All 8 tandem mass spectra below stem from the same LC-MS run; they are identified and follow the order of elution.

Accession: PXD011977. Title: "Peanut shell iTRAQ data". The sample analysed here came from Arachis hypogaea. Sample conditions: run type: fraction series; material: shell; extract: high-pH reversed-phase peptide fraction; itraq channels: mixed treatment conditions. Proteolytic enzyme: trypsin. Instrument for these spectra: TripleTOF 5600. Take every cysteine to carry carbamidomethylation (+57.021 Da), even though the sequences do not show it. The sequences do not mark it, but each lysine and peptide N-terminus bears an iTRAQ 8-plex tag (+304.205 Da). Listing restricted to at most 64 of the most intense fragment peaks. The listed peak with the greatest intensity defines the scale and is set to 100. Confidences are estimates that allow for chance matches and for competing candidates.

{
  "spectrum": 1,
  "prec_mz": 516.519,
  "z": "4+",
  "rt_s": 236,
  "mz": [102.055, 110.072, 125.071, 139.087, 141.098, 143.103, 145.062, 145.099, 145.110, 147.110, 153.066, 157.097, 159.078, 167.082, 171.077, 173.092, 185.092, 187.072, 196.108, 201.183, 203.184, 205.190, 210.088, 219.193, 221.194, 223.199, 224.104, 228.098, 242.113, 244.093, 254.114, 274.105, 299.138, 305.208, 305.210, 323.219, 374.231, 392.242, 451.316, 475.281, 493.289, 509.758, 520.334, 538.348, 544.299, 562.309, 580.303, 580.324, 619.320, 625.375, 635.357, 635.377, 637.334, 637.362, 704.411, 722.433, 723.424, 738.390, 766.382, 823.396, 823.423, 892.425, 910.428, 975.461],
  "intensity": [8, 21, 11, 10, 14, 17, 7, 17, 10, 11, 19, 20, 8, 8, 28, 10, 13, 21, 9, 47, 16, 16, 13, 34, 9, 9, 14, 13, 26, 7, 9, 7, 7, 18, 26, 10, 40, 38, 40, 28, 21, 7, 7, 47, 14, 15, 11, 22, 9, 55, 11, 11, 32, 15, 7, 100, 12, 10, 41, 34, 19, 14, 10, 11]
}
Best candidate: STSGEGSTASTAPSSK (prob. 0.99)
Marked peaks: {"102.055": "Imm-E", "157.097": "PS-28 internal", "167.082": "PS-18 internal", "173.092": "TA internal", "185.092": "PS internal", "187.072": "GE internal", "244.093": "GEG internal", "305.210": "tag ion", "392.242": "b1", "451.316": "y1", "475.281": "b2-18", "493.289": "b2", "520.334": "y2-18", "538.348": "y2", "562.309": "b3-18", "580.324": "b3", "619.320": "b4-18", "625.375": "y3", "637.334": "b4", "704.411": "y4-18", "722.433": "y4", "738.390": "a5", "766.382": "b5", "823.423": "b6", "892.425": "b7-18", "910.428": "b7"}

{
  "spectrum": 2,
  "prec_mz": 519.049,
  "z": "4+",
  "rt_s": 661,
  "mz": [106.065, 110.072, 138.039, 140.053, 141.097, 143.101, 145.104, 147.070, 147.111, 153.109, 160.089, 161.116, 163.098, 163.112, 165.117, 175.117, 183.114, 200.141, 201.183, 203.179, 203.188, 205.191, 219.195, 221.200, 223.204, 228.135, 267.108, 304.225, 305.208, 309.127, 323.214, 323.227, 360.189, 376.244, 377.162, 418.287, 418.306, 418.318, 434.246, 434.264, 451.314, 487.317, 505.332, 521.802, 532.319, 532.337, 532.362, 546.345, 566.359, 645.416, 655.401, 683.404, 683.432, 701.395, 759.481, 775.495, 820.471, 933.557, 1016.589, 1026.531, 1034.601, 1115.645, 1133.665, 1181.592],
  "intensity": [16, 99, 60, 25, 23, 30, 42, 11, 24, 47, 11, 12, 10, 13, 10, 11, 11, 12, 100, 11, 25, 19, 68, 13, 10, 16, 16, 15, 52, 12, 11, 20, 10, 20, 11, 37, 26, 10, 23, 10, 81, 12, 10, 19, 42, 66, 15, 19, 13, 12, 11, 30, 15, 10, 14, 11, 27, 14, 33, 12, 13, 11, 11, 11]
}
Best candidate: ALGHHITVISSSDK (prob. 0.99)
Marked peaks: {"110.072": "Imm-H", "305.208": "tag ion", "376.244": "b1", "451.314": "y1", "546.345": "b3", "683.404": "b4", "820.471": "b5", "933.557": "b6", "1016.589": "b7-18", "1034.601": "b7", "1115.645": "b8-18", "1133.665": "b8"}

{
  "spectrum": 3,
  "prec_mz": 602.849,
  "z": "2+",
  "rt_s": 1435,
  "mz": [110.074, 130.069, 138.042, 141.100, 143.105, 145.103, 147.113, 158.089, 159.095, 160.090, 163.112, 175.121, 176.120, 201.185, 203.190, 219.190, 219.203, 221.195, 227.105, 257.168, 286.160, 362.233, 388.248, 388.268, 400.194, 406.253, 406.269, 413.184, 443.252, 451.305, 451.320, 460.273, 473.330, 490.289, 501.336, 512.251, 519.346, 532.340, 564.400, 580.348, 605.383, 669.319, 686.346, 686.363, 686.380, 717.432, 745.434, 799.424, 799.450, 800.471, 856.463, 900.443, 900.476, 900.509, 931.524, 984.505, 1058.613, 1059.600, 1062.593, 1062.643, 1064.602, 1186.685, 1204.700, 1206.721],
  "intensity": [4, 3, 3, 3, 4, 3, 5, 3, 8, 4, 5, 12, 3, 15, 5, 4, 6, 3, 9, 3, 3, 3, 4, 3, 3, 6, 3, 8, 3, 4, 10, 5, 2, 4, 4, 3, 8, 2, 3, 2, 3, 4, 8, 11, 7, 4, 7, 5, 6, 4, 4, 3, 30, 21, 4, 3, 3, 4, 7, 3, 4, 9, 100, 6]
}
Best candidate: TLPEWVR (prob. 0.90)
Marked peaks: {"175.121": "y1", "406.253": "b1", "460.273": "y3", "501.336": "b2-18", "519.346": "b2", "686.363": "y5", "745.434": "b4", "799.450": "y6", "931.524": "b5", "1204.700": "prec"}

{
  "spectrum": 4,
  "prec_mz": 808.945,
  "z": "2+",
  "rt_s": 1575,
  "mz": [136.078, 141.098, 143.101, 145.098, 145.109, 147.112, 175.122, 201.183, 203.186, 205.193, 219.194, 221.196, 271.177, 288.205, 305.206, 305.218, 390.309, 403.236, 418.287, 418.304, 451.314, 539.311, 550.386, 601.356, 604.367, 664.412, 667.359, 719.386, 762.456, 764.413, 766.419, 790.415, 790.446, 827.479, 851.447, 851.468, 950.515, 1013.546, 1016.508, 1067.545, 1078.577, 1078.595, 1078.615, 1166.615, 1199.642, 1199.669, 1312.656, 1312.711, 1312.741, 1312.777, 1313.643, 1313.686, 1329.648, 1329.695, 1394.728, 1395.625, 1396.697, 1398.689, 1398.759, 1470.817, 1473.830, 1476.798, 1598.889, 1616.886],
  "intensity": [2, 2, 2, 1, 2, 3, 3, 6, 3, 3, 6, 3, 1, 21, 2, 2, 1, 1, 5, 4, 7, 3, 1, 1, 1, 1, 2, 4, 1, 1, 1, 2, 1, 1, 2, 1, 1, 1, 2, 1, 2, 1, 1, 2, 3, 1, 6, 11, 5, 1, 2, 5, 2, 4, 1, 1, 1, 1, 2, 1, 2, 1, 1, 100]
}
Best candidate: IWDAYNVK (prob. 0.90)
Marked peaks: {"136.078": "Imm-Y", "390.309": "a1", "418.304": "b1", "451.314": "y1", "550.386": "y2", "604.367": "b2", "790.446": "b4", "827.479": "y4", "1013.546": "y6", "1067.545": "b6", "1166.615": "b7", "1199.642": "y7"}

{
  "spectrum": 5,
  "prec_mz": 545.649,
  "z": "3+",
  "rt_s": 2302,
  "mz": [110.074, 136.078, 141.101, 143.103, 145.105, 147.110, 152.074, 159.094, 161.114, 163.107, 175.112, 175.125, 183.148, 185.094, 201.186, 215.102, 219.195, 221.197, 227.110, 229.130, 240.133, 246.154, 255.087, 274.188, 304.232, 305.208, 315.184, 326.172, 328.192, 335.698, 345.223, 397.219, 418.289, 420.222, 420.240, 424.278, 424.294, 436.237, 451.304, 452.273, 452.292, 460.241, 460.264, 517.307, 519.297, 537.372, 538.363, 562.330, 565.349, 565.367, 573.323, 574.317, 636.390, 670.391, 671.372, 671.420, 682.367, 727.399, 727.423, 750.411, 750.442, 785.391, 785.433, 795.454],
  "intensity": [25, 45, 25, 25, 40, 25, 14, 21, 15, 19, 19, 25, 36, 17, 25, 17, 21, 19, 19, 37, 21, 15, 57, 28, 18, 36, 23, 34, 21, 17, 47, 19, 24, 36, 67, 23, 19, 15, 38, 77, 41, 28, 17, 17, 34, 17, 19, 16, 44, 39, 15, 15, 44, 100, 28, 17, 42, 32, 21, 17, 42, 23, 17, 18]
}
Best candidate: DVYLLNLPEVR (prob. 0.90)
Marked peaks: {"136.078": "Imm-Y", "274.188": "y2", "420.240": "b1", "682.367": "b3", "727.399": "y6", "795.454": "b4"}

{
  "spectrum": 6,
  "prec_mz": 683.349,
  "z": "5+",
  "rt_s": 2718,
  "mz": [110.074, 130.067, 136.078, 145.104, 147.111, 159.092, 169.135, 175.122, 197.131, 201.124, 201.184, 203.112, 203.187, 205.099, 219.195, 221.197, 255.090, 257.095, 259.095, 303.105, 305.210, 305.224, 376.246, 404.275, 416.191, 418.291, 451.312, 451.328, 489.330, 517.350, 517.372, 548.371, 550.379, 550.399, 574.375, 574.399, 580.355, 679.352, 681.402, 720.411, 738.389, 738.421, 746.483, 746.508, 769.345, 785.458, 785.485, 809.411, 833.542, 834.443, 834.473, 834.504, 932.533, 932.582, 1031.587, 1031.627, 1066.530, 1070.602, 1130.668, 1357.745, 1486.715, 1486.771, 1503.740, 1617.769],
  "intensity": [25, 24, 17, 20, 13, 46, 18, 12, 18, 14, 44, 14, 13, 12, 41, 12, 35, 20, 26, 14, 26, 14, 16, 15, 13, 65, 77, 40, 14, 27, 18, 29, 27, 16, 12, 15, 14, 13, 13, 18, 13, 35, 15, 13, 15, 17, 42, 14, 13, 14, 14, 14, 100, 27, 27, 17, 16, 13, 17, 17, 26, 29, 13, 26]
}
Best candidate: ISLSEVHTADEMWTSGTMGELSPVVK (prob. 0.90)
Marked peaks: {"110.074": "Imm-H", "159.092": "Imm-W", "305.210": "tag ion", "418.291": "b1", "451.312": "y1", "550.379": "y2", "679.352": "b10^2+", "746.508": "y4", "809.411": "b12^2+", "833.542": "y5", "834.473": "b5", "1066.530": "b17-18^2+", "1070.602": "b7", "1357.745": "b10", "1486.771": "b11", "1617.769": "b12"}

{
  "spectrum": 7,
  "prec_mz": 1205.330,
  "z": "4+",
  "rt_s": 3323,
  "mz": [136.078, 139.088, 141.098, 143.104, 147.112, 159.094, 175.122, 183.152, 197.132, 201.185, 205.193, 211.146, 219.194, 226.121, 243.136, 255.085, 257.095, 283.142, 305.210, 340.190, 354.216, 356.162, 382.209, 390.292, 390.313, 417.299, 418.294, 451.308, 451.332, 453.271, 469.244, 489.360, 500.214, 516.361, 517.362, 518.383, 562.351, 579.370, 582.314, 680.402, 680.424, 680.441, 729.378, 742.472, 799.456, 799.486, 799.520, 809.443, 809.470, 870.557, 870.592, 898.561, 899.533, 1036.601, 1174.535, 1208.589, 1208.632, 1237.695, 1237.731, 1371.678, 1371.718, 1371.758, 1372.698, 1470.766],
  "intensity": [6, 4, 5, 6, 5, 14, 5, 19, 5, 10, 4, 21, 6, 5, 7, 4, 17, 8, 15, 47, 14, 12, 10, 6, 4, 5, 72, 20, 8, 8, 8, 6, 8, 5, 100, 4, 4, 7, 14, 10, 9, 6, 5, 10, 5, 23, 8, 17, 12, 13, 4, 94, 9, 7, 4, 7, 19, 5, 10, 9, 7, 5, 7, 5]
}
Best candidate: IVPQGVPLEIEFSDENPLECASSSQWMVYGDNIETQK (prob. 0.90)
Marked peaks: {"136.078": "Imm-Y", "159.094": "Imm-W", "305.210": "tag ion", "382.209": "VPQG internal", "390.292": "a1", "418.294": "b1", "451.308": "y1", "453.271": "y5-17^2+", "489.360": "a2", "500.214": "PLEC internal", "517.362": "b2", "562.351": "y2-17", "579.370": "y2", "582.314": "PLEIE internal", "680.424": "y3", "729.378": "PLEIEF internal", "742.472": "b4", "799.486": "b5", "809.470": "y4", "898.561": "b6", "1036.601": "y6", "1208.632": "y8", "1237.731": "b9", "1371.718": "y9", "1470.766": "y10"}

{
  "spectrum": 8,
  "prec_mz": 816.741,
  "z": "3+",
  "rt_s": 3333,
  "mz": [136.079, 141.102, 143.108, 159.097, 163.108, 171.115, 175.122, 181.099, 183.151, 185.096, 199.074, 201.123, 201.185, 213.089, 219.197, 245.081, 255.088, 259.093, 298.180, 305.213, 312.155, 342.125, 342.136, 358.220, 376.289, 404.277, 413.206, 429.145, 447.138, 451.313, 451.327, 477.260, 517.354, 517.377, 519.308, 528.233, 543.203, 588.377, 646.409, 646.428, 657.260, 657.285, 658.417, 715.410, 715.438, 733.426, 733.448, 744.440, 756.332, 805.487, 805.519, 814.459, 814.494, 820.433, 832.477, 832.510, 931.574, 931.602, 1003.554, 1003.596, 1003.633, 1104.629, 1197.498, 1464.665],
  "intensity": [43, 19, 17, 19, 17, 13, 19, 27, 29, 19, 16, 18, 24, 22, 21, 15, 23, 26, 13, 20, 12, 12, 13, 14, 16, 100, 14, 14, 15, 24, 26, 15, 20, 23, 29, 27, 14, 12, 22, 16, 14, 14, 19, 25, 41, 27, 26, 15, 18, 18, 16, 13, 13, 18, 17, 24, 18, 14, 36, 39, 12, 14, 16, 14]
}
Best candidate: DDPAVPDESNTPTFASVILR (prob. 0.90)
Marked peaks: {"175.122": "y1", "658.417": "y6", "805.487": "y7", "1003.596": "y9", "1104.629": "y10"}